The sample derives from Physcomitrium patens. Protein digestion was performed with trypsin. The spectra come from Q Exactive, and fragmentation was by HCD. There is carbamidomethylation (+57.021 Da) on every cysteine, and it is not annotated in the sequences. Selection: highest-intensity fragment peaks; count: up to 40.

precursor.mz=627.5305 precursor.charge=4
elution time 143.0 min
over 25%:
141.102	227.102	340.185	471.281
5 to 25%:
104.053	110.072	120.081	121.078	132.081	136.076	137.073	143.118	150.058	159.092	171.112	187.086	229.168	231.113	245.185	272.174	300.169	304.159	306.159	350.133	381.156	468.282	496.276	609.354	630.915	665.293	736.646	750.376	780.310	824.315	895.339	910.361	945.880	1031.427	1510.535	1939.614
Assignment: IWFGIATAHDFESHDDMTEER - high, 90%
Modifications: none | Chemical formula: C110H155N29O37S | Monoisotopic mass: 2506.0859 Da | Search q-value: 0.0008 | Source protein: Photosystem I P700 chlorophyll a apoprotein A2 (psaB, Q8MFA2) | Position in protein: 21-41 | Protein's organism: Physcomitrium patens
Peak identities: {"immonium M": 104.053, "immonium H": 110.072, "immonium F": 120.081, "immonium W": 159.092, "a2": 272.174, "b2": 300.169, "y2": 304.159, "y16^3": 630.915, "y5": 665.293, "y19^3": 736.646, "y6": 780.310, "y13^2": 824.315, "y7": 895.339, "y15^2": 910.361, "y16^2": 945.880}